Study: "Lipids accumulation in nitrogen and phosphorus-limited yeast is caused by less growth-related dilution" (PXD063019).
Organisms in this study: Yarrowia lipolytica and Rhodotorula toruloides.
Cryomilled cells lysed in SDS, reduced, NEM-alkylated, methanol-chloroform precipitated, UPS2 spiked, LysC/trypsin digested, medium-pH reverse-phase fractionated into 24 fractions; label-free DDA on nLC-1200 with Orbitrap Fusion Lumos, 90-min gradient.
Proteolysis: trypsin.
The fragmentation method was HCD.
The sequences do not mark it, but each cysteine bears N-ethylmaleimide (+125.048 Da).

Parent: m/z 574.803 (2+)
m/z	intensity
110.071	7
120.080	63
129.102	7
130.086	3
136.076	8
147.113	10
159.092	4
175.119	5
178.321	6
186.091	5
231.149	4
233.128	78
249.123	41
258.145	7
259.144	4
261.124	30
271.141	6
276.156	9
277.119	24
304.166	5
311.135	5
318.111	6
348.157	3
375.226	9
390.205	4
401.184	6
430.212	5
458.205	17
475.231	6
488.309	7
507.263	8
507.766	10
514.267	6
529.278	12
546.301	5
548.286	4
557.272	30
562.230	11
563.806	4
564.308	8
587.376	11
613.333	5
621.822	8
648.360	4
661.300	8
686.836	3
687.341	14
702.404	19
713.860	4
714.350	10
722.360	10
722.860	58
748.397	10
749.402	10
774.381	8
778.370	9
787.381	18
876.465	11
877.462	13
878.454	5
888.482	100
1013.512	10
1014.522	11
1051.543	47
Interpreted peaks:
mz,ion
147.113,y1 +K
276.156,y2 +E
375.226,y3 +V
488.309,y4 +L
587.376,y5 +V
702.404,y6 +D
888.482,y7 +W
1051.543,y8 +Y
261.124,b2 +PY
562.230,b4 +WD
661.300,b5 +V
774.381,b6 +L
129.102,y1-H2O
130.086,y1-NH3
258.145,y2-H2O
233.128,a2
401.184,int WDV
514.267,int WDVL
136.076,imm. Y
159.092,imm. W
Sequences that fit:
1. PYWDVLVEK (99%)
Mods: none; Share of listed intensity explained: 43%; Bond coverage: 8 of 8; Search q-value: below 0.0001; Measured neutral mass: 1147.591 Da; Residues whose order the peaks leave open: none